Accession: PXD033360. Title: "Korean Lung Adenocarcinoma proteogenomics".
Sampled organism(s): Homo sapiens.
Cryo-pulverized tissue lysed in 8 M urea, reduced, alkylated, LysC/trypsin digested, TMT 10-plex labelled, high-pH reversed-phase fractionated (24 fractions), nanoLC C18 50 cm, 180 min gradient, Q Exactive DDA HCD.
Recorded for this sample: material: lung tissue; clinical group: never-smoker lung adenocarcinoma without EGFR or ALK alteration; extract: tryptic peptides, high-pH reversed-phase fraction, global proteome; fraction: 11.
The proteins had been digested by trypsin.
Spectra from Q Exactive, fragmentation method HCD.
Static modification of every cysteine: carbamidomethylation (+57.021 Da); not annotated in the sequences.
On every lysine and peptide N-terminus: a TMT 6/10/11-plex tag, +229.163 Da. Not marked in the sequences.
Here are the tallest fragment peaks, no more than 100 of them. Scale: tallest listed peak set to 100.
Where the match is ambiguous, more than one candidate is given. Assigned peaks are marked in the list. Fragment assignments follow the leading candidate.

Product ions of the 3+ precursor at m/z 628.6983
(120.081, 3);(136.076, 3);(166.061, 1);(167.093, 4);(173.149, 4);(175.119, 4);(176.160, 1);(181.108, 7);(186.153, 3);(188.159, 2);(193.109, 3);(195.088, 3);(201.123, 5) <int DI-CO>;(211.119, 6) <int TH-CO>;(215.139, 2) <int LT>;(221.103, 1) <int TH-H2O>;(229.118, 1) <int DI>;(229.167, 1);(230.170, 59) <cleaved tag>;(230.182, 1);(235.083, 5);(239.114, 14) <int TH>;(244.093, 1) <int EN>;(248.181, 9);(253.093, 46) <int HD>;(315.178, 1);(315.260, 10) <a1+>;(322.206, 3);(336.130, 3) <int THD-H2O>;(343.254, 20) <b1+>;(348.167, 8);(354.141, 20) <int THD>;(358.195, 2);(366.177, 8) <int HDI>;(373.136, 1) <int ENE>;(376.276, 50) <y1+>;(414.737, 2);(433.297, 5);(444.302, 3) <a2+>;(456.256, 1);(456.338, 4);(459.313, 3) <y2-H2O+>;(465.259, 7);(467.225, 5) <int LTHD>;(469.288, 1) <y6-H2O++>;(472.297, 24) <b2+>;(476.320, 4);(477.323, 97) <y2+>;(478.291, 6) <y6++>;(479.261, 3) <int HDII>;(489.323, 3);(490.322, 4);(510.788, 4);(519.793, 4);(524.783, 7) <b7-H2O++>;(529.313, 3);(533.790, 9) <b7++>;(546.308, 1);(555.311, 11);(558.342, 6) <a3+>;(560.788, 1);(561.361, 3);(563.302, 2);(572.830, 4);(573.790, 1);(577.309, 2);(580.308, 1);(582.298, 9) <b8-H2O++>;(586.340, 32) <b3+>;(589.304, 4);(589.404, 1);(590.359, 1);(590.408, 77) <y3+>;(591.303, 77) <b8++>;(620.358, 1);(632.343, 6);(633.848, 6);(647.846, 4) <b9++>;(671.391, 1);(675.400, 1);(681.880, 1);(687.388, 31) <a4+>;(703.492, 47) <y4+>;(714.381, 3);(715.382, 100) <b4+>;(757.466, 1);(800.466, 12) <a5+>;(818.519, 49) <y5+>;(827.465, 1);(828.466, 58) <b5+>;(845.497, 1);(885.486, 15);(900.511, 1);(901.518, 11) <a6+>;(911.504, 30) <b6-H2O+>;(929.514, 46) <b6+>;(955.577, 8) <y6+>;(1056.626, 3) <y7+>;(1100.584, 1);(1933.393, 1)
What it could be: {"LENELTHDIITK": 0.99}
Calculated mass: 1883.0770 Da
Precursor mass error: -2.1 ppm
Explained intensity: 84%
Bond coverage: 11 of 11
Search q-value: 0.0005
Protein match: Alpha-1-antitrypsin (SERPINA1, P01009)
Location: 287-298
Taxon: Homo sapiens
Observed mass: 1883.073 Da
Order not fixed by the main ion series: none